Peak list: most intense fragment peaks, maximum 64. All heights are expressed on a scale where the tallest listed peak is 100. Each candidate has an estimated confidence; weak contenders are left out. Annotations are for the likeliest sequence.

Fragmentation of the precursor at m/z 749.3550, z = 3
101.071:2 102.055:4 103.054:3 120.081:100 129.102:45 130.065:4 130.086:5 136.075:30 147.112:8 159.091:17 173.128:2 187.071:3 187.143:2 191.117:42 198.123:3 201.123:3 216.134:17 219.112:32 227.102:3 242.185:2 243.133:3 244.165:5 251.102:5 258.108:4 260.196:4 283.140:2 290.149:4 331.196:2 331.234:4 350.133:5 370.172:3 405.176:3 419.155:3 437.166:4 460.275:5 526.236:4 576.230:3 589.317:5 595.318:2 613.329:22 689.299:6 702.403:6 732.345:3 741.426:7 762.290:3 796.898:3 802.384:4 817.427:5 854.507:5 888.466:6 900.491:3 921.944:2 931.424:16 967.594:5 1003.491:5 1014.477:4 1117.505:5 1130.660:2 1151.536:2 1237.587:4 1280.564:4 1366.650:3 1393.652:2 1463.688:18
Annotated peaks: y1 +K at 147.11, y2 +L at 260.20, y3 +A at 331.23, y4 +E at 460.28, y5 +E at 589.32, y6 +L at 702.40, y7 +D at 817.43, y8 +A at 888.47, y9 +D at 1003.49, y11 +SF at 1237.59, y13 +PE at 1463.69, y13^2 at 732.35, y18^2 at 1014.48, b2 +FA at 219.11, b3 +A at 290.15, b4 +D at 405.18, y1-H2O at 129.10, y1-NH3 at 130.09, y2-H2O at 242.19, a2 at 191.12, int(AD) at 187.07, int(SK-H2O) at 198.12, int(SK) at 216.13, int(PE) at 227.10, int(LE) at 243.13, int(YS) at 251.10, int(AAD) at 258.11, int(ADY) at 350.13, int(ADYS) at 437.17, int(PESFD) at 576.23, imm. E at 102.06, imm. F at 120.08, imm. Y at 136.08
Putative IDs:
1. FAADYSKPESFDADLEEALK, 0.99
Modifications: none
Mass error: +0.2 ppm
Share of listed intensity explained: 73%
Bond coverage: 14 of 19
Source protein: Epidermal growth factor receptor pathway substrate clone 15, isoform A (Eps-15, Q9W111)
Measured neutral mass: 2245.043 Da

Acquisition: This sample is of Drosophila melanogaster origin. Cleavage enzyme: trypsin. The instrument was Q Exactive, and the fragmentation method was HCD.